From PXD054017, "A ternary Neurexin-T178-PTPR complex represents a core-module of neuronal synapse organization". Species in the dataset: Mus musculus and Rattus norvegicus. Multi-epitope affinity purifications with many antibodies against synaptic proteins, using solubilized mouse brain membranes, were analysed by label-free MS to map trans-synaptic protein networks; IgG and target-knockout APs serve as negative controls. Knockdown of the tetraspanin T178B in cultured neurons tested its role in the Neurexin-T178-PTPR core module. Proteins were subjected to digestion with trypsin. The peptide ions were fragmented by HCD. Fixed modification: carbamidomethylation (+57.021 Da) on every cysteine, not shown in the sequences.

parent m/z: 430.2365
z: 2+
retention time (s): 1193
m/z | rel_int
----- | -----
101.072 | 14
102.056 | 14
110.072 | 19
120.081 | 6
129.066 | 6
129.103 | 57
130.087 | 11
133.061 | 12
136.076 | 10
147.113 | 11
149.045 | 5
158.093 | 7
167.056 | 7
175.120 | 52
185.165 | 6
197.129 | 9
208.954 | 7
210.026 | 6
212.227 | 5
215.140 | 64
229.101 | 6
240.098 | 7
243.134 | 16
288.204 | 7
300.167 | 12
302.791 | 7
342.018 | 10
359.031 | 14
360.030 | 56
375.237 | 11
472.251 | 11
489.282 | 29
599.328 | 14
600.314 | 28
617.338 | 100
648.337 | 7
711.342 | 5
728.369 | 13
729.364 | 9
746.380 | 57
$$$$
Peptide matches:
1. LEQNSIR | secure, 99%
Calculated monoisotopic mass: 858.4559 Da
Residues whose order the peaks leave open: none
Fragment annotation:
| m/z | ion |
|---|---|
| 101.072 | imm(Q) |
| 102.056 | imm(E) |
| 158.093 | y1-NH3 |
| 175.120 | y1 |
| 215.140 | a2 |
| 243.134 | b2 |
| 288.204 | y2 |
| 300.167 | y5-H2O++ |
| 375.237 | y3 |
| 472.251 | y4-NH3 |
| 489.282 | y4 |
| 599.328 | y5-H2O |
| 600.314 | y5-NH3 |
| 617.338 | y5 |
| 728.369 | y6-H2O |
| 746.380 | y6 |